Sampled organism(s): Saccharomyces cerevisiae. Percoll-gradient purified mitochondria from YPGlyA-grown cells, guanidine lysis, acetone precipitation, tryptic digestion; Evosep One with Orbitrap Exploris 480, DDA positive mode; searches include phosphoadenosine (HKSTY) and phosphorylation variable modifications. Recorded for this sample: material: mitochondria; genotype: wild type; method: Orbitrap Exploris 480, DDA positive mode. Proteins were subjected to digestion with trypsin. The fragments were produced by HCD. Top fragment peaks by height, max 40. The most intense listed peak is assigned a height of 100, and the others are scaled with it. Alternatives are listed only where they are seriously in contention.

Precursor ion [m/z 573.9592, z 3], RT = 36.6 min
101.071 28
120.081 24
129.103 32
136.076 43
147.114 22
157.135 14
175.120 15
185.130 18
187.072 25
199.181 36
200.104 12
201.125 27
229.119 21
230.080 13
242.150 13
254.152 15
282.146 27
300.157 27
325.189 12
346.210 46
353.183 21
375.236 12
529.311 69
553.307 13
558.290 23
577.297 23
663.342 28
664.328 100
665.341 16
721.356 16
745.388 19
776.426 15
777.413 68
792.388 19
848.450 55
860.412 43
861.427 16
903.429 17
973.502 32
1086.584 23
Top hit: LDNYQLLDTDPERK (confidence 99%)
Formula: C74H118N20O27 | Calculated monoisotopic mass: 1718.8475 Da | Precursor error: +4.8 ppm | Share of listed intensity explained: 33% | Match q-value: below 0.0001 | Protein: Iron-sulfur cluster assembly factor IBA57, mitochondrial (IBA57, P47158) | Protein's organism: Saccharomyces cerevisiae | Residues whose order the peaks leave open: L1-D2, N3-Q5, T9-D10, P11-R13
Annotation: y1 (147.114), y4 (529.311), y6 (745.388), y7 (860.412), y8 (973.502), y9 (1086.584), b2 (229.119), y1-H2O (129.103), a2 (201.125), imm Q (101.071), imm Y (136.076)